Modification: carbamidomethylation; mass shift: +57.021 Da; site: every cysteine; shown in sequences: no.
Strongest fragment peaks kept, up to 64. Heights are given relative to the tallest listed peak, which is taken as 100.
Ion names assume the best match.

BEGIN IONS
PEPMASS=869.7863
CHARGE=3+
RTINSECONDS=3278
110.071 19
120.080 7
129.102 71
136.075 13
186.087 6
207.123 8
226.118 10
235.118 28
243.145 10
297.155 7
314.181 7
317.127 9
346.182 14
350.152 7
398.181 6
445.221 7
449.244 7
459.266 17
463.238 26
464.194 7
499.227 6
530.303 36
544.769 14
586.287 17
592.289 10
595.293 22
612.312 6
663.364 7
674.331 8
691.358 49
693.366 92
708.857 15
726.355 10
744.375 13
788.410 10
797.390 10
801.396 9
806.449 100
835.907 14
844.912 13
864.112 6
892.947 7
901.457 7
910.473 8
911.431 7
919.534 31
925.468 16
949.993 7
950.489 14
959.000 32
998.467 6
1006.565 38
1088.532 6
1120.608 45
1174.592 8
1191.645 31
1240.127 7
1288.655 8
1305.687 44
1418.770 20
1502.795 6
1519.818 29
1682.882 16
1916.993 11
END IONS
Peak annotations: y3 +NGR = 346.182, y4 +L = 459.266, y5 +A = 530.303, y6 +Y = 693.366, y7 +I = 806.449, y8 +I = 919.534, y9 +S = 1006.565, y10 +N = 1120.608, y11 +A = 1191.645, y12 +N = 1305.687, y13 +L = 1418.770, y14 +T = 1519.818, y15 +Y = 1682.882, y16²⁺ +H = 910.473, y17 +P = 1916.993, y17²⁺ = 959.000, y22²⁺ = 1240.127, b2 +KN = 243.145, b3 +A = 314.181, b4 +M = 445.221, b5 +F = 592.289, b6 +V = 691.358, b7 +P = 788.410, b8 +H = 925.468, b8²⁺ = 463.238, b9 +Y = 1088.532, b9²⁺ = 544.769, b10²⁺ +T = 595.293, b12²⁺ +LN = 708.857, b13²⁺ +A = 744.375, b14²⁺ +N = 801.396, b15²⁺ +S = 844.912, b16²⁺ +I = 901.457, y12-NH3 = 1288.655, y14-NH3 = 1502.795, y17-H2O²⁺ = 949.993, y17-NH3²⁺ = 950.489, y21-NH3²⁺ = 1174.592, b2-NH3 = 226.118, b3-NH3 = 297.155, b6-NH3 = 674.331, b10-H2O²⁺ = 586.287, b15-H2O²⁺ = 835.907, b16-NH3²⁺ = 892.947, a6 = 663.364, p-NH3³⁺ = 864.112, NA internal = 186.087, PH-CO internal = 207.123, PH internal = 235.118, NAM internal = 317.127, AMF internal = 350.152, PHY internal = 398.181, NAMF internal = 464.194, PHYT internal = 499.227, PHYTL internal = 612.312, PHYTLN internal = 726.355, immonium H = 110.071, immonium F = 120.080, immonium Y = 136.075
Proposed sequence: KNAMFVPHYTLNANSIIYALNGR - 0.99
Molecular formula: C118H183N33O32S; Calculated monoisotopic mass: 2606.3428 Da; Precursor mass error: -2.2 ppm; Taxon: Glycine max

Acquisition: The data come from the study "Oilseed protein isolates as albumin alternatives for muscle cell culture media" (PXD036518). Experimental condition: organism: Glycine max; material: soybean protein isolate; extract: alkaline extraction, acid precipitation, soluble at pH 7.2, ultrafiltration 3 kDa. The proteins had been digested by trypsin. Acquisition details: instrument Orbitrap Exploris 480, fragmentation HCD.